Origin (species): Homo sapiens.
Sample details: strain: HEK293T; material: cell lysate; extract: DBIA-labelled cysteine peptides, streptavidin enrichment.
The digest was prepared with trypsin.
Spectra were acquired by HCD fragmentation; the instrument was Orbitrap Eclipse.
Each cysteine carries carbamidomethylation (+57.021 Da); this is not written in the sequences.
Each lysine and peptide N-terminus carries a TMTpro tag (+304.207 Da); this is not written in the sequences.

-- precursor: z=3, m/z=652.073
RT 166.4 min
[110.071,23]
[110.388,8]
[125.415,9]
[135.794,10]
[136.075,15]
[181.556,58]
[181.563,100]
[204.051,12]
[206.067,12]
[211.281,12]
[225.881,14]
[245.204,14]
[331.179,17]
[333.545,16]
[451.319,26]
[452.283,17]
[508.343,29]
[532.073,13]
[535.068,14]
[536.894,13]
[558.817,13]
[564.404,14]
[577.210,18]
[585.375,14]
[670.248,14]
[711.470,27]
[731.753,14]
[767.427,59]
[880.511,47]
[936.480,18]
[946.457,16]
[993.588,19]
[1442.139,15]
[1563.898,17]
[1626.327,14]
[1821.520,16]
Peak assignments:
- y1+ +K, 451.319
- y2+ +I, 564.404
- y3+ +F, 711.470
- b1+ +F, 452.283
- b4+ +VTD, 767.427
- b5+ +L, 880.511
- b6+ +L, 993.588
- immonium H, 110.071
Proposed sequence: FVTDLLLHFIK
Reliability: secure
Intensity explained: 30%; Bonds covered: 7 of 10; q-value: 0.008; Source protein: PH-interacting protein (PHIP, Q8WWQ0); Position in protein: 1251-1261; Measured neutral mass: 1953.197 Da; Order not fixed by the main ion series: V2-D4, L7-H8